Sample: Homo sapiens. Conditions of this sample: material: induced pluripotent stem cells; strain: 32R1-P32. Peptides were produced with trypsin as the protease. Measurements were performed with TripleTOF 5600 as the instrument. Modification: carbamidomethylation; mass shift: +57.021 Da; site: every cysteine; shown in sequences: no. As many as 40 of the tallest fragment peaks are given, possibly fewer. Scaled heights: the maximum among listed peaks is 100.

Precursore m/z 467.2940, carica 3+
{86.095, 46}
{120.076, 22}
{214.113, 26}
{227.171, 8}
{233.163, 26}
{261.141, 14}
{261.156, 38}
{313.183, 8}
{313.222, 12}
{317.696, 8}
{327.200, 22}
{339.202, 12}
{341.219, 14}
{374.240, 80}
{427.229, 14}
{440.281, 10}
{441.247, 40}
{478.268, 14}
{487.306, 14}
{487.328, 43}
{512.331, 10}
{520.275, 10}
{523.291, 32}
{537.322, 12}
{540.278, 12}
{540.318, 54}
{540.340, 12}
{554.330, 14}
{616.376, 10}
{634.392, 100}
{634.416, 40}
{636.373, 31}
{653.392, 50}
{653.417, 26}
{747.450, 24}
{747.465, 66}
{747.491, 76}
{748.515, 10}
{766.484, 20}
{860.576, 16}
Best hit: VNVNLLIFLLNK, probability 99%
Share of listed intensity explained: 62%
Cleavages seen: 8 of 11
Neutral mass: 1398.860 Da
Fragment assignments:
{86.095, 46} = imm(L/I)
{120.076, 22} = n/a
{214.113, 26} = n/a
{227.171, 8} = n/a
{233.163, 26} = n/a
{261.141, 14} = n/a
{261.156, 38} = y2
{313.183, 8} = b3
{313.222, 12} = n/a
{317.696, 8} = y5^2
{327.200, 22} = int(VNL)
{339.202, 12} = n/a
{341.219, 14} = int(NLL)
{374.240, 80} = y3
{427.229, 14} = b4
{440.281, 10} = n/a
{441.247, 40} = int(NVNL)
{478.268, 14} = n/a
{487.306, 14} = n/a
{487.328, 43} = y4
{512.331, 10} = n/a
{520.275, 10} = n/a
{523.291, 32} = b5-17
{537.322, 12} = n/a
{540.278, 12} = n/a
{540.318, 54} = b5
{540.340, 12} = n/a
{554.330, 14} = n/a
{616.376, 10} = n/a
{634.392, 100} = y5
{634.416, 40} = n/a
{636.373, 31} = b6-17
{653.392, 50} = b6
{653.417, 26} = n/a
{747.450, 24} = n/a
{747.465, 66} = y6
{747.491, 76} = n/a
{748.515, 10} = n/a
{766.484, 20} = b7
{860.576, 16} = y7